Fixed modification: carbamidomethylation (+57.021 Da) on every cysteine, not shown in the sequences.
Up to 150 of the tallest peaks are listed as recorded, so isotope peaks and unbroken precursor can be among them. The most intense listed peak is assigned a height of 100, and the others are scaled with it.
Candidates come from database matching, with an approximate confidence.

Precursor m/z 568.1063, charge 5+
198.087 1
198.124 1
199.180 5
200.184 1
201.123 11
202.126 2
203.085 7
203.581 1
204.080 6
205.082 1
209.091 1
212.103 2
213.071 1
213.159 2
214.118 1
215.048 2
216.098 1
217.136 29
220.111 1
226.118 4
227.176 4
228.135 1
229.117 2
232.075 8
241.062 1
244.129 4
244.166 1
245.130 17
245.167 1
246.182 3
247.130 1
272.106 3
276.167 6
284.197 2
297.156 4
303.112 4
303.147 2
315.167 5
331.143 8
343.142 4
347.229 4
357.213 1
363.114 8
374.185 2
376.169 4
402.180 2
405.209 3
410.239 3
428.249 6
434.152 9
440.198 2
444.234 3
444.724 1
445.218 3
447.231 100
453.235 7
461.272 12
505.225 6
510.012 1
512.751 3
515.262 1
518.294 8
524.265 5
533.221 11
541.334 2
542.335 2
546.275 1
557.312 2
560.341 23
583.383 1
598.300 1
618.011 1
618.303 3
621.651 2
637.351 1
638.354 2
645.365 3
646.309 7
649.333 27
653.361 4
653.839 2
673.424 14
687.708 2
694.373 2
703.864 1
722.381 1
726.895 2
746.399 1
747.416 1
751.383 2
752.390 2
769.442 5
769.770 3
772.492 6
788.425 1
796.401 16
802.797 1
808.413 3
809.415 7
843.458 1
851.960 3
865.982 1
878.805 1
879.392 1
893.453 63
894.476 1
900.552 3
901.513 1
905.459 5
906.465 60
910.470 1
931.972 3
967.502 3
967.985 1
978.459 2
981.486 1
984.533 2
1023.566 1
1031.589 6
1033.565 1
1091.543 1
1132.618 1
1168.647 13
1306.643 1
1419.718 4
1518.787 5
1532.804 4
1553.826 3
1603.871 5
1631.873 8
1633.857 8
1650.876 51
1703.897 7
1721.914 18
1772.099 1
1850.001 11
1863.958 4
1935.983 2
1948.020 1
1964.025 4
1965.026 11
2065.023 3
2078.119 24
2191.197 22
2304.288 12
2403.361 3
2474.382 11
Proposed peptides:
#1 MACAVLLLDKAPTFHHMQVLVNTVK, firm, 99%
Precursor mass error: -0.4 ppm; Share of listed intensity explained: 39%; Cleavages seen: 22 of 24; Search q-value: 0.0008; Taxon: Nematostella vectensis; Stretches of unproven order: M1-A2, V24-K25
Assignments: y2+ = 246.182, y3+ = 347.229, y4+ = 461.272, y5+ = 560.341, y6+ = 673.424, y7+ = 772.492, y8+ = 900.552, y9+ = 1031.589, y10+ = 1168.647, y11++ = 653.361, y12++ = 726.895, y13+ = 1553.826, y14+ = 1650.876, y15+ = 1721.914, y16+ = 1850.001, y17+ = 1965.026, y18+ = 2078.119, y19+ = 2191.197, y20+ = 2304.288, y21+ = 2403.361, y22+ = 2474.382, y23+++ = 878.805, b2+ = 203.085, b3+ = 363.114, b4+ = 434.152, b5+ = 533.221, b6+ = 646.309, b18+ = 2065.023, y5-H2O+ = 542.335, y14-NH3+ = 1633.857, y15-H2O+ = 1703.897, y17-NH3+ = 1948.020, a5+ = 505.225, int. AVL = 284.197, int. ACA = 303.112, int. DKA = 315.167, int. CAV = 331.143, int. LDK = 357.213, int. ACAV = 402.180, int. LDKA = 428.249

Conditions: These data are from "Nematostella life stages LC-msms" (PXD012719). The sample derives from Nematostella vectensis. Enzymatic digestion was performed using trypsin. Measured on Q Exactive. The software merged each recognised isotope cluster into one peak at charge 1.